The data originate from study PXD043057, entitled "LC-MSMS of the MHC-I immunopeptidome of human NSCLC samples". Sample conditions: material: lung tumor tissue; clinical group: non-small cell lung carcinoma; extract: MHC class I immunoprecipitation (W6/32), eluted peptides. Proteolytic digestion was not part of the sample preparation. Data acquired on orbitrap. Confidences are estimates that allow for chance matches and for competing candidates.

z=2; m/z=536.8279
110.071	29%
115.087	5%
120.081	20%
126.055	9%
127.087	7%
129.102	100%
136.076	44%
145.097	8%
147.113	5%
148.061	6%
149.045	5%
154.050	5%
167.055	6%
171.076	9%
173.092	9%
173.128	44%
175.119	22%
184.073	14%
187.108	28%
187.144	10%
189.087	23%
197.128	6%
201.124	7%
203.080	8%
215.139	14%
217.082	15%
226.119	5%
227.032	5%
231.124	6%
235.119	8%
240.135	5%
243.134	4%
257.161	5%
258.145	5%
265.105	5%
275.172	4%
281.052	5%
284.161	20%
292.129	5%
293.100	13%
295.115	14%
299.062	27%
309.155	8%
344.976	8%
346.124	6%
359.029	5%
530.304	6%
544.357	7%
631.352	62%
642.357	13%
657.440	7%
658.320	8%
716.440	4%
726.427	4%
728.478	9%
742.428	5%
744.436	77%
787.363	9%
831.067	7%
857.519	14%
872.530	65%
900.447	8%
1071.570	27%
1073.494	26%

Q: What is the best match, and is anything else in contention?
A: TVKLTIQNR (0.99)

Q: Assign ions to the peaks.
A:
| m/z | ion |
|---|---|
| 173.128 | a2 |
| 175.119 | y1 |
| 201.124 | b2 |
| 530.304 | y4 |
| 631.352 | y5 |
| 726.427 | y6-H2O |
| 744.436 | y6 |
| 872.530 | y7 |

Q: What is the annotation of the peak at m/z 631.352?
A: m/z 631.352 = y5; the last 5 residues (TIQNR), charge 1+.